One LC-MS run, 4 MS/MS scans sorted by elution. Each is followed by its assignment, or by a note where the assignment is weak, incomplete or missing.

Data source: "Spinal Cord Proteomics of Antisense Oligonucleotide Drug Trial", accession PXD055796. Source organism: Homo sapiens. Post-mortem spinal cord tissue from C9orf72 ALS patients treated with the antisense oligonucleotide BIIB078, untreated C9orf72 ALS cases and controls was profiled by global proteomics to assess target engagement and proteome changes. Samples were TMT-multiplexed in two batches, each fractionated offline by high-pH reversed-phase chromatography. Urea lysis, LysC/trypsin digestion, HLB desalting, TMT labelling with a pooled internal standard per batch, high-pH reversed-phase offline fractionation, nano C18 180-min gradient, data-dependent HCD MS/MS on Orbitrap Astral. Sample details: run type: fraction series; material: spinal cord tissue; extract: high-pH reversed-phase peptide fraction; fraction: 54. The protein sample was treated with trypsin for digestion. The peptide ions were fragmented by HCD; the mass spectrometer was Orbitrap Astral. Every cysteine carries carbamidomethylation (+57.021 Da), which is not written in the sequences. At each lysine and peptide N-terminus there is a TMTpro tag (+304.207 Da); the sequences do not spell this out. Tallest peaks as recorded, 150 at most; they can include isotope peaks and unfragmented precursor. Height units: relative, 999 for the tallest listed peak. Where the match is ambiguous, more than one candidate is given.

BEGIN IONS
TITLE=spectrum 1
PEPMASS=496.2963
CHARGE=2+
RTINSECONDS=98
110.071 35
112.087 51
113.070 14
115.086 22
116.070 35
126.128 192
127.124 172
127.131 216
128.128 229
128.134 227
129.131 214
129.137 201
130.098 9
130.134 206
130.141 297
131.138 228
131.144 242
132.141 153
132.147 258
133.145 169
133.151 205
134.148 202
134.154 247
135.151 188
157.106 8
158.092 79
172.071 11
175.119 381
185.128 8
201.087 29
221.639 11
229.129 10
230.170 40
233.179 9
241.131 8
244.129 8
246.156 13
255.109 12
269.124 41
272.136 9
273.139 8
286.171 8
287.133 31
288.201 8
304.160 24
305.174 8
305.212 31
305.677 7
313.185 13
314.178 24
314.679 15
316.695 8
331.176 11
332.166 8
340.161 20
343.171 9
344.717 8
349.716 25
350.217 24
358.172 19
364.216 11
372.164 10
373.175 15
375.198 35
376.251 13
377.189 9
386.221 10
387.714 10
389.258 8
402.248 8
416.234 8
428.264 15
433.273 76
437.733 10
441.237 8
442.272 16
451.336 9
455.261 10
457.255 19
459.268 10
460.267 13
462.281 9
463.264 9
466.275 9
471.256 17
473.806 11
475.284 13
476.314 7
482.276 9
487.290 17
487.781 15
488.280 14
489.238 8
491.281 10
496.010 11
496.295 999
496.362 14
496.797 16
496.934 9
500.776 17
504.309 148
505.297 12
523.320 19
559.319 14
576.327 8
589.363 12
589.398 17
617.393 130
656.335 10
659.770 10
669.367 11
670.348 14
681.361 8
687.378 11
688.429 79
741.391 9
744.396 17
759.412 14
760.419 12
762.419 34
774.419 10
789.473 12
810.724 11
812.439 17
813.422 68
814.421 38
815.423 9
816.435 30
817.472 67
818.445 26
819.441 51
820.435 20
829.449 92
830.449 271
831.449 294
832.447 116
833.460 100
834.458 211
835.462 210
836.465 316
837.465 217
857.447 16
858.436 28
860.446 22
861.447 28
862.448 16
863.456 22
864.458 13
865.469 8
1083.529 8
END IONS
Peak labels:
y1+ 175.119
y2+ 304.160
y3+ 375.198
y5+ 559.319
b1+ 376.251
b2+ 433.273
b3+ 504.309
b4+ 617.393
b5+ 688.429
b6+ 817.472
y1-H2O+ 157.106
y1-NH3+ 158.092
y2-NH3+ 287.133
y3-NH3+ 358.172
y4-NH3+ 471.256
a3+ 476.314
a4+ 589.398
a6+ 789.473
precursor-H2O++ 487.290
precursor-NH3++ 487.781
precursor++ 496.295
GAIA internal 313.185
immonium R-NH3 112.087
whole tag 305.212
tag reporter 126.128
tag reporter 127.124
tag reporter 127.131
tag reporter 128.128
tag reporter 128.134
tag reporter 129.131
tag reporter 129.137
tag reporter 130.134
tag reporter 130.141
tag reporter 131.138
tag reporter 131.144
tag reporter 132.141
tag reporter 132.147
tag reporter 133.145
tag reporter 133.151
tag reporter 134.148
tag reporter 134.154
tag reporter 135.151
precursor-NH3++ M+1 488.280
precursor++ M+1 496.797
Match: AGAIAER
Confidence: very high

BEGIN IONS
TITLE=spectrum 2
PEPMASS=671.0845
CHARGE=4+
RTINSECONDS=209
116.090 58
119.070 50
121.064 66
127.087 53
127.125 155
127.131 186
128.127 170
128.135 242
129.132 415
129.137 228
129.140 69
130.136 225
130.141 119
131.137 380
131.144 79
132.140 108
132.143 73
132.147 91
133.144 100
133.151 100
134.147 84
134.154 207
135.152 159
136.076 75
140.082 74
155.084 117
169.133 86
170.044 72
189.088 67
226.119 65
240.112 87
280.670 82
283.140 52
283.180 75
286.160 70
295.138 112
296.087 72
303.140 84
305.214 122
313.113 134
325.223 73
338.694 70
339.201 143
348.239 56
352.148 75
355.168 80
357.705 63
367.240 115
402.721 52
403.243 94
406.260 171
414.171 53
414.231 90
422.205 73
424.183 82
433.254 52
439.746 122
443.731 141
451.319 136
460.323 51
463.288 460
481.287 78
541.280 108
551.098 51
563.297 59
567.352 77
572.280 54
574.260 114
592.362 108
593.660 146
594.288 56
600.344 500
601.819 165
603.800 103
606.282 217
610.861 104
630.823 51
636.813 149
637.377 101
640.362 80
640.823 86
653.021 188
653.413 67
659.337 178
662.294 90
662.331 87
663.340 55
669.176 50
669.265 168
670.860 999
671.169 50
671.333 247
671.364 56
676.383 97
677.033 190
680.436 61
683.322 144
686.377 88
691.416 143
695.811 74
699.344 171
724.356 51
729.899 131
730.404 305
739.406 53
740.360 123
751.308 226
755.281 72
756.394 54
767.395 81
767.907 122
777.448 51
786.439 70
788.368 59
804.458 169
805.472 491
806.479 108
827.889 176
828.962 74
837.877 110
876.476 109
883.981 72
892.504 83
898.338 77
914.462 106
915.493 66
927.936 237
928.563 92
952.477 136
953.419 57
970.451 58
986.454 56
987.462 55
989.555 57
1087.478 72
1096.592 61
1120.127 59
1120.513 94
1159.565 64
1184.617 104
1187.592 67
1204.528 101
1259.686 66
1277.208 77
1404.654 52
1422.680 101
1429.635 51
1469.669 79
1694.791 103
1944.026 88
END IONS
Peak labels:
y5++ 303.140
y6+ 662.294
y11++ 574.260
y12+ 1204.528
y14+ 1429.635
y19++ 927.936
b1+ 406.260
b2+ 463.288
b5+ 730.404
b9+ 1096.592
y7-CH4SO+ 699.344
y10-CH4SO+ 986.454
whole tag 305.214
tag reporter 127.125
tag reporter 127.131
tag reporter 128.127
tag reporter 128.135
tag reporter 129.132
tag reporter 129.137
tag reporter 129.140
tag reporter 130.136
tag reporter 130.141
tag reporter 131.137
tag reporter 131.144
tag reporter 132.140
tag reporter 132.143
tag reporter 132.147
tag reporter 133.144
tag reporter 133.151
tag reporter 134.147
tag reporter 134.154
tag reporter 135.152
y10-CH4SO+ M+1 987.462
Match: TGPP[Oxidation]GPP[Oxidation]GVVGPQGPTGETGPM[Oxidation]GER
Confidence: very low

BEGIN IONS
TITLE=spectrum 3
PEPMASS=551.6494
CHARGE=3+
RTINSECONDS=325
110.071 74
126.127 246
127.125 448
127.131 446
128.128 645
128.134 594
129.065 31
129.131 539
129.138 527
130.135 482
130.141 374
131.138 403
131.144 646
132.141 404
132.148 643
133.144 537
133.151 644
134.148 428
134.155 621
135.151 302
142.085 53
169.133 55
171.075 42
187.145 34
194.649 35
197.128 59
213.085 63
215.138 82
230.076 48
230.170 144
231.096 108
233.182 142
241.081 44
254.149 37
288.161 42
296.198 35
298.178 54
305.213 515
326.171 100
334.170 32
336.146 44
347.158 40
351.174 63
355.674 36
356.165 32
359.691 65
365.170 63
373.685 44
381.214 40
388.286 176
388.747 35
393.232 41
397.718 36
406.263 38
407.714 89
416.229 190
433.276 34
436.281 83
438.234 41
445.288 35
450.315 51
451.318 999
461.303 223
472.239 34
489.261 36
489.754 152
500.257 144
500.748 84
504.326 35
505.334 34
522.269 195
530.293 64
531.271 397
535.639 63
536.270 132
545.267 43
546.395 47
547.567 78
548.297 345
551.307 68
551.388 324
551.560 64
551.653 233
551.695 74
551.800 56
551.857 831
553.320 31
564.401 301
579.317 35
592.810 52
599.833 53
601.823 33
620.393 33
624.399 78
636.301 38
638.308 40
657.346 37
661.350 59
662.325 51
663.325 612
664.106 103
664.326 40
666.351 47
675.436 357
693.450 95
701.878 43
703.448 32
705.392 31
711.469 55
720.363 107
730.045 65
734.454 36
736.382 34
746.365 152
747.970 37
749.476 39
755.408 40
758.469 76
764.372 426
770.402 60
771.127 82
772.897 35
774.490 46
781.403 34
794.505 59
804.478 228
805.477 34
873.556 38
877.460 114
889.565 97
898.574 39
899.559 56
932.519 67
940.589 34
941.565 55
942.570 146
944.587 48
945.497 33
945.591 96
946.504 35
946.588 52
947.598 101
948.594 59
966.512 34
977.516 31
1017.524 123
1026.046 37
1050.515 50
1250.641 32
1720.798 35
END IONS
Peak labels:
y1+ 451.318
y2+ 564.401
y3+ 693.450
y4++ 388.747
y5+ 889.565
y5++ 445.288
y7++ 553.320
b2+ 548.297
b3+ 663.325
b4+ 764.372
b5+ 877.460
y2-H2O+ 546.395
y3-H2O+ 675.436
y4-H2O+ 758.469
y5-H2O++ 436.281
b2-H2O+ 530.293
b2-NH3+ 531.271
b4-H2O+ 746.365
a1+ 406.263
a4+ 736.382
TLT[Dehydrated] internal 298.178
LT[Dehydrated]E internal 326.171
whole tag 305.213
tag reporter 126.127
tag reporter 127.125
tag reporter 127.131
tag reporter 128.128
tag reporter 128.134
tag reporter 129.131
tag reporter 129.138
tag reporter 130.135
tag reporter 130.141
tag reporter 131.138
tag reporter 131.144
tag reporter 132.141
tag reporter 132.148
tag reporter 133.144
tag reporter 133.151
tag reporter 134.148
tag reporter 134.155
tag reporter 135.151
b3+ M+1 664.326
Match: ENDTLT[Dehydrated]EIK
Confidence: low
Also possible: ENDTLTE[Dehydrated]IK (low)

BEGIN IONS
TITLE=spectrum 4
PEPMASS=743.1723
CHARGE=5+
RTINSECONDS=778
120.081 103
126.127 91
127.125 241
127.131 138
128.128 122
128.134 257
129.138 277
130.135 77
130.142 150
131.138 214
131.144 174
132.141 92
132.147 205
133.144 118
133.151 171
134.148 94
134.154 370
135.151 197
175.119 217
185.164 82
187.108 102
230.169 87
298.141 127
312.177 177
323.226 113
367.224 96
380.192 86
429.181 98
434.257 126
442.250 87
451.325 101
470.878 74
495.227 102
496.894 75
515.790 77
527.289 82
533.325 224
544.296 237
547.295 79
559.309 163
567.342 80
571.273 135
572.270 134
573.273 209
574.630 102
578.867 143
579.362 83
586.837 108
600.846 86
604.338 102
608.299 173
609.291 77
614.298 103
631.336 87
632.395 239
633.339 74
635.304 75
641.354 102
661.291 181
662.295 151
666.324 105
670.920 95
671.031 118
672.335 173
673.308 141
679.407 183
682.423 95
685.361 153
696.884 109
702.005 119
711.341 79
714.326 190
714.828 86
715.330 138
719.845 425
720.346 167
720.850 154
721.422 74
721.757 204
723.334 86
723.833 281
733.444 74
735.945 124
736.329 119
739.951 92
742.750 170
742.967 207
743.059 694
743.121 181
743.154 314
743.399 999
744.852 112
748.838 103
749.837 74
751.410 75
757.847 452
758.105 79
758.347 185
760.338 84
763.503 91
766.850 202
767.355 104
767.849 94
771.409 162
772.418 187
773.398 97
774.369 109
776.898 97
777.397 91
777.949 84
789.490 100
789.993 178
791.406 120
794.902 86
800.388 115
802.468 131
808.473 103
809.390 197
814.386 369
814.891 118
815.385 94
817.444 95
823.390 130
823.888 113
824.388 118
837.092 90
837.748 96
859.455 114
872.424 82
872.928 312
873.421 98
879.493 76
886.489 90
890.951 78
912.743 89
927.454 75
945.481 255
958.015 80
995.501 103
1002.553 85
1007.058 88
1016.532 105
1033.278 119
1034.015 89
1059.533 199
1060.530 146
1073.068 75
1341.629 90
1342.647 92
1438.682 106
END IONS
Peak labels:
y1+ 175.119
y5+ 661.291
y6+ 774.369
y11++ 614.298
y13+ 1341.629
y14+ 1438.682
y14++ 719.845
y30+++ 1059.533
b3+ 631.336
b8++ 608.299
b10++ 723.334
b11++ 766.850
b12++ 823.390
b13++ 872.928
y8-NH3+ 927.454
y14-NH3++ 711.341
b7-NH3++ 571.273
b10-H2O++ 714.326
b11-H2O++ 757.847
b12-H2O++ 814.386
PGGPA internal 380.192
immonium F 120.081
tag reporter 126.127
tag reporter 127.125
tag reporter 127.131
tag reporter 128.128
tag reporter 128.134
tag reporter 129.138
tag reporter 130.135
tag reporter 130.142
tag reporter 131.138
tag reporter 131.144
tag reporter 132.141
tag reporter 132.147
tag reporter 133.144
tag reporter 133.151
tag reporter 134.148
tag reporter 134.154
tag reporter 135.151
y5+ M+1 662.295
b10-H2O++ M+1 714.828
b10-H2O++ M+2 715.330
y14++ M+1 720.346
y14++ M+2 720.850
b10++ M+1 723.833
b11-H2O++ M+1 758.347
b11++ M+1 767.355
b12-H2O++ M+1 814.891
b12-H2O++ M+2 815.385
b12++ M+1 823.888
b12++ M+2 824.388
Match: DNPHFENGETSIVISDVLPGGPADGLLQENDR at M+2
Confidence: high